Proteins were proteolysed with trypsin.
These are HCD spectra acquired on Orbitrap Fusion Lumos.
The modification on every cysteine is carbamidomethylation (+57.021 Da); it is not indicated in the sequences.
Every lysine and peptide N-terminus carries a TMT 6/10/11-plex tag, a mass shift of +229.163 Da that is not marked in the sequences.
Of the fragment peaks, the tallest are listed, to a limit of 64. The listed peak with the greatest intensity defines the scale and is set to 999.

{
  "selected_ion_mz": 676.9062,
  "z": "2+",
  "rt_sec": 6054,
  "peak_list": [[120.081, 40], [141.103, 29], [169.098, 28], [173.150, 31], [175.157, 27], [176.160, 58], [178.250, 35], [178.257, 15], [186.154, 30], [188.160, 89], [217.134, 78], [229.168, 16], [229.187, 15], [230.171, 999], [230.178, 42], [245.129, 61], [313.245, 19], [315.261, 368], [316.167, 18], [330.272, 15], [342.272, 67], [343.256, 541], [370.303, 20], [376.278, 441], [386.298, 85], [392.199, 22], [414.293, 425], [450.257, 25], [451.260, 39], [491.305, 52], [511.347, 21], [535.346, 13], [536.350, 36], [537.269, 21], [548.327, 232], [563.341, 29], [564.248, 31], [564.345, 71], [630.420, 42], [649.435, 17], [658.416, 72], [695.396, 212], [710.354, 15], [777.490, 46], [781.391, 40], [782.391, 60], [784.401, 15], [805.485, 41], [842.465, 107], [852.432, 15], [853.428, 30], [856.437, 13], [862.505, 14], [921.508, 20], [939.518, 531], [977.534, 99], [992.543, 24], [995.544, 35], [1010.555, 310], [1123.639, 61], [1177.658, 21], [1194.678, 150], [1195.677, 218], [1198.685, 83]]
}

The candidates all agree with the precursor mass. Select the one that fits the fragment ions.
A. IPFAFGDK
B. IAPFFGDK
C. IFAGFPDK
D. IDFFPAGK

Candidate B. Per candidate, the matched b and y ions number 10 for A, 14 for B, 6 for C and 4 for D.

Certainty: very high, 99%
Ions assigned: 120.081 = immonium F, 141.103 = internal-AP-CO, 169.098 = internal-AP, 217.134 = internal-PF-CO, 230.171 = whole tag, 245.129 = internal-PF, 315.261 = a1, 316.167 = internal-APF, 343.256 = b1, 376.278 = y1, 386.298 = a2, 392.199 = internal-PFF, 414.293 = b2, 491.305 = y2, 511.347 = b3, 548.327 = y3, 564.248 = internal-PFFGD, 630.420 = a4, 658.416 = b4, 695.396 = y4, 777.490 = a5, 805.485 = b5, 842.465 = y5, 862.505 = b6, 921.508 = y6-H2O, 939.518 = y6, 977.534 = b7, 992.543 = y7-H2O, 1010.555 = y7